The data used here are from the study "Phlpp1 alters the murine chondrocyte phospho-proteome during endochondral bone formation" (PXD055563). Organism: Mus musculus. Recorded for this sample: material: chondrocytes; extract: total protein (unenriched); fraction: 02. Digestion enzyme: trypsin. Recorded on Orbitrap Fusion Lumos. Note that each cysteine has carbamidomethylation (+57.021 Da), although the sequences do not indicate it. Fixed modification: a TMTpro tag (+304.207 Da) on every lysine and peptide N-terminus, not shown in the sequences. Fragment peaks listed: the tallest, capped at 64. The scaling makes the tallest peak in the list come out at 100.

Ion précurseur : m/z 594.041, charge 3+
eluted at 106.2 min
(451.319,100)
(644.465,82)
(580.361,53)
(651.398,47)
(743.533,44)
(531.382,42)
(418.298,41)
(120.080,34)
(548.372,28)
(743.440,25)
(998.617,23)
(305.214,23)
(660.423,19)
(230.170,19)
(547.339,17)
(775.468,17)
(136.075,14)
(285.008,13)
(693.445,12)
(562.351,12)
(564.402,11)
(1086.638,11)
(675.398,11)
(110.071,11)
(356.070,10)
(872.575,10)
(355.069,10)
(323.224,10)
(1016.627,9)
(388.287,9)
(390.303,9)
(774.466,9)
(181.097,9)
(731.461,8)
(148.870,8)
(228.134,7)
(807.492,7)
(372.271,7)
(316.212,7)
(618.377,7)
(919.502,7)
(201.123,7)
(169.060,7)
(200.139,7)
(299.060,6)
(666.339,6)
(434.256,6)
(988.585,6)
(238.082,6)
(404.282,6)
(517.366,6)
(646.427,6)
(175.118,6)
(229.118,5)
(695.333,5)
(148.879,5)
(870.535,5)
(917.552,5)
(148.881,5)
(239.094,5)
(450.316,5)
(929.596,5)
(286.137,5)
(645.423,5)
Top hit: LLLVEGSIAEK
Probability: 99%
Other candidates: none
Calculated mass: 1779.1003 Da
Matched intensity: 53%
Bond coverage: 10 of 10
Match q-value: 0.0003
From protein: Secreted frizzled-related protein 3 (Frzb, P97401)
Protein positions: 267-277
What each peak is:
SI internal: 201.12
VE internal: 229.12
VEG internal: 286.14
intact tag: 305.21
a1: 390.30
b1: 418.30
y1: 451.32
b2: 531.38
y2-H2O: 562.35
y2: 580.36
b3: 644.47
y3: 651.40
b4: 743.53
b5: 872.58
b6: 929.60
b7-H2O: 998.62
b7: 1016.63